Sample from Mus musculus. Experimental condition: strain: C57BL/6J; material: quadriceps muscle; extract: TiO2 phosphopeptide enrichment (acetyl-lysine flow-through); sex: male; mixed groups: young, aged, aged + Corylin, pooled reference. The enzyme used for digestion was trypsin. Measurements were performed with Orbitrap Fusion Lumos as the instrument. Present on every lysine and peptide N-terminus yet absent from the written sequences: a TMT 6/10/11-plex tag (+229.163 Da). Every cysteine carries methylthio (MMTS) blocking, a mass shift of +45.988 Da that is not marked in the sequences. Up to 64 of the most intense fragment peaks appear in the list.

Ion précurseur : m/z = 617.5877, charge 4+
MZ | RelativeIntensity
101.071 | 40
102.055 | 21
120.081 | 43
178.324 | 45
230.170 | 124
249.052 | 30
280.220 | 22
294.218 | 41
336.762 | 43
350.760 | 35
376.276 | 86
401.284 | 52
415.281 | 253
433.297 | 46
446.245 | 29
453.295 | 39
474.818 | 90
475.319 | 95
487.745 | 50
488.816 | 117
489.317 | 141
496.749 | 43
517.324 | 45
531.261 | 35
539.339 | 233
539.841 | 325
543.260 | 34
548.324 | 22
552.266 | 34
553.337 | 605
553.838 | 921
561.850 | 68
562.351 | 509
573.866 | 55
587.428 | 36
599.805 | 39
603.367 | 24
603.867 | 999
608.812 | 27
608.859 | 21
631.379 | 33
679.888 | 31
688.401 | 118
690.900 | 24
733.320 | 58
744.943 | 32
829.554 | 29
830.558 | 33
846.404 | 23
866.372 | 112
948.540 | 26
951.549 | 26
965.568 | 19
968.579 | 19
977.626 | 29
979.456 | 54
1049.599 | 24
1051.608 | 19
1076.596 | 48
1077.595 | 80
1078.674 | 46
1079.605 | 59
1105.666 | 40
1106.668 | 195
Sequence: SEW(diox)SDLLNDLQKDGK
Posterior probability: 40%
Fragment ions:
mz,ion
376.276,y1 +K
433.297,y2 +G
548.324,y3 +D
453.295,y4++ +K
517.324,y5++ +Q
573.866,y6++ +L
631.379,y7++ +D
688.401,y8++ +N
744.943,y9++ +L
446.245,b2 +SE
866.372,b5 +W(diox)SD
979.456,b6 +L
679.888,y8-NH3++
101.071,Imm-Q
102.055,Imm-E
230.170,cleaved tag